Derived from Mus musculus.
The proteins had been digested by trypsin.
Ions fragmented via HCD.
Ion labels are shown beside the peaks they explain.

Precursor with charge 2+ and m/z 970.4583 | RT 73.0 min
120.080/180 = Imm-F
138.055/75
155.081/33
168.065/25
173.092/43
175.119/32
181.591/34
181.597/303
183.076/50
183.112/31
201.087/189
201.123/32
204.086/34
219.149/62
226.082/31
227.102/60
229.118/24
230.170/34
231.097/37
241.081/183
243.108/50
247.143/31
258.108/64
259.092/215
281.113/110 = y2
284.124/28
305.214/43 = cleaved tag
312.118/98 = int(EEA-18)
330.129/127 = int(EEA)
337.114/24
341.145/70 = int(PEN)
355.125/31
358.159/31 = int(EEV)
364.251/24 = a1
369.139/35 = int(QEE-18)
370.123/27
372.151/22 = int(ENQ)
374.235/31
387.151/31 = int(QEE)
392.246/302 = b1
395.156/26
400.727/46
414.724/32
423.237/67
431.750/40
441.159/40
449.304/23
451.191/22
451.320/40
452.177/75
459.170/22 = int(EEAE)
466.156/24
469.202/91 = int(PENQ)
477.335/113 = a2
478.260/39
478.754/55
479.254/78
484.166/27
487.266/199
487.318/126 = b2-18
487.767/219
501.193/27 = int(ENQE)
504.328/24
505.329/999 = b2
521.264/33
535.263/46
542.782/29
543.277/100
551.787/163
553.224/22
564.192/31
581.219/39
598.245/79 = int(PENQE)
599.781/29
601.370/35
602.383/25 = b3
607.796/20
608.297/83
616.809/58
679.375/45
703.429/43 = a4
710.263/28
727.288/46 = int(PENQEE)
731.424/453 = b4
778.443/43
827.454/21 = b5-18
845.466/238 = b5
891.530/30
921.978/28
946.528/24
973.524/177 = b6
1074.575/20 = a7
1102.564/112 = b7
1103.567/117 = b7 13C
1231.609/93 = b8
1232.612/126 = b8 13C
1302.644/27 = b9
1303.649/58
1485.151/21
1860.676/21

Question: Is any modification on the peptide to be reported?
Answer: Yes, the following: a TMTpro tag on the N-terminus.

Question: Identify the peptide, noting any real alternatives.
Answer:
1. [TMTpro]-SLPENQEEAEEVFD - 99%